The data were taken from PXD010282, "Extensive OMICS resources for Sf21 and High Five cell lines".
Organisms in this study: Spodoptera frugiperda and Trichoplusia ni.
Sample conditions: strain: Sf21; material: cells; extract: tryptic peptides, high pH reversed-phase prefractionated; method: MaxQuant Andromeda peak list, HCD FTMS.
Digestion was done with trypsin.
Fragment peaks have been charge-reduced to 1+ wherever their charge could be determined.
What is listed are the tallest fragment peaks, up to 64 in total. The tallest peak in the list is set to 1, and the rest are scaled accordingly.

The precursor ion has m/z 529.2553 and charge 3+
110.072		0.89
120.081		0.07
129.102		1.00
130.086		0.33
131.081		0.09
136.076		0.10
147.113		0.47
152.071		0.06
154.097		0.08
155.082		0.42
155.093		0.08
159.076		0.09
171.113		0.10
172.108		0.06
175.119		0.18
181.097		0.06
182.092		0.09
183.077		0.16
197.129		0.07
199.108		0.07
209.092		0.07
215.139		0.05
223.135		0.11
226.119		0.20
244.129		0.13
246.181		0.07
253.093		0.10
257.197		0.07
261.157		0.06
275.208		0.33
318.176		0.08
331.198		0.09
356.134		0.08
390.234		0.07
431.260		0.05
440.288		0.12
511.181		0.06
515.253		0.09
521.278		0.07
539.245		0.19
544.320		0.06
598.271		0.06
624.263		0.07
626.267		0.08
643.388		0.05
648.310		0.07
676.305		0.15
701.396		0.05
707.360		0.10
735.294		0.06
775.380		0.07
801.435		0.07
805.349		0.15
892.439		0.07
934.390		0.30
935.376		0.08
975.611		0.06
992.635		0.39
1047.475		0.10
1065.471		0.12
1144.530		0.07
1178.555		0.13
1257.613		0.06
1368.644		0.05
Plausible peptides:
* QAELDHEELMDKK (0.55)
* QAEIDHEELMDKK (0.45)
Observed mass: 1584.744 Da
Marked peaks under the best match: 110.072 immonium H, 129.102 y(1)-H2O, 130.086 y(1)-NH3, 147.113 y(1), 172.108 a(2), 182.092 b(2)-H2O, 183.077 b(2)-NH3, 244.129 int DK, 253.093 int DH, 257.197 y(2)-H2O, 275.208 y(2), 390.234 y(3), 511.181 int DHEE, 515.253 y(8)(2+), 521.278 y(4), 539.245 b(5)-H2O, 676.305 b(6)-H2O, 805.349 b(7)-H2O, 892.439 y(7), 934.390 b(8)-H2O, 935.376 b(8)-NH3, 1047.475 b(9)-H2O, 1144.530 y(9), 1257.613 y(10), 1368.644 y(11)-H2O